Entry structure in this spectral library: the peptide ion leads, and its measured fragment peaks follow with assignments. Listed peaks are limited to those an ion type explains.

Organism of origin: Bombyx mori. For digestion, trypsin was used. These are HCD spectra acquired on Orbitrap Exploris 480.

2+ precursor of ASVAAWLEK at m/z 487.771
129.102	55 (y1-H2O),
130.086	45 (y1-NH3),
131.081	39 (a2),
147.113	100 (y1),
159.077	32 (b2),
159.093	30 (imm(W)),
240.134	43 (b3-H2O),
575.321	32 (y4),
646.357	39 (y5),
717.395	79 (y6)
Confidence: 0.99

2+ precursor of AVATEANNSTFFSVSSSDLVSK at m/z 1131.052
171.113	49 (b2),
173.093	16 (int(AT)),
231.098	14 (int(TE)),
234.146	57 (y2),
242.150	35 (b3),
284.125	23 (int(ATE-H2O)),
302.136	25 (int(ATE)),
325.188	24 (b4-H2O),
333.214	30 (y3),
343.200	21 (b4),
373.172	21 (int(ATEA)),
446.299	23 (y4),
454.232	26 (b5-H2O),
472.246	17 (b5),
525.275	13 (b6-H2O),
561.330	14 (y5),
648.360	21 (y6),
735.396	29 (y7),
754.333	12 (b8-NH3),
822.423	100 (y8),
921.493	29 (y9),
1008.523	68 (y10),
1155.594	59 (y11),
1302.664	44 (y12),
1403.709	36 (y13),
1490.741	33 (y14),
1604.791	25 (y15),
1701.803	12 (y16-NH3),
1718.846	32 (y16),
1789.883	23 (y17)
Confidence: 0.99

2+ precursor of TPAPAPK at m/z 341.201
74.060	62 (a1),
84.081	62 (imm(K-NH3)),
129.103	53 (y1-H2O),
130.087	13 (y1-NH3),
141.103	45 (int(PA-CO)),
147.113	25 (y1),
169.098	62 (int(PA)),
171.113	32 (a2),
199.108	23 (b2),
206.632	11 (y4²⁺),
226.156	14 (y2-H2O),
244.166	93 (y2),
252.135	8 (b3-H2O),
270.146	12 (b3),
290.677	100 (y6²⁺),
315.205	12 (y3),
337.188	17 (int(PAPA)),
412.257	95 (y4),
483.294	54 (y5),
580.347	36 (y6)
Confidence: 0.99

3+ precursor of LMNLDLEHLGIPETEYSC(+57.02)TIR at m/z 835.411
175.120	39 (y1),
199.108	27 (int(PE-CO)),
217.138	62 (a2),
227.103	28 (int(PE)),
228.136	11 (int(NL)),
245.132	22 (b2),
246.092	11 (int(MN)),
328.150	11 (int(PET)),
359.176	20 (b3),
636.316	20 (y5),
799.381	36 (y6),
928.423	19 (y7),
966.481	13 (b8),
1029.471	49 (y8),
1079.563	12 (b9),
1130.550	14 (y19²⁺),
1136.582	41 (b10),
1158.513	22 (y9),
1249.667	28 (b11),
1255.567	100 (y10),
1425.678	29 (y12),
1538.768	11 (y13)
Confidence: 0.99

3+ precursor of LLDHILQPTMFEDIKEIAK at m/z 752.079
171.113	50 (int(PT-CO)),
181.098	37 (int(PT-H2O)),
199.108	35 (int(PT)),
199.181	95 (a2),
200.140	54 (y2-H2O),
201.123	20 (y2-NH3),
218.151	44 (y2),
225.099	53 (int(DH-CO)),
227.176	30 (b2),
253.094	53 (int(DH)),
366.178	67 (int(LDH)),
392.145	20 (int(FED)),
442.269	21 (y4-H2O),
451.268	25 (a4),
460.282	29 (y4),
461.253	25 (b4-H2O),
479.263	85 (b4),
546.803	23 (y9²⁺),
588.373	40 (y5),
592.349	43 (b5),
701.459	34 (y6),
705.433	32 (b6),
711.372	50 (y12²⁺),
766.894	20 (y13-NH3²⁺),
816.487	61 (y7),
833.493	95 (b7),
945.531	73 (y8),
1013.585	22 (b9-H2O),
1092.597	100 (y9),
1223.640	55 (y10),
1421.742	77 (y12)
Confidence: 0.99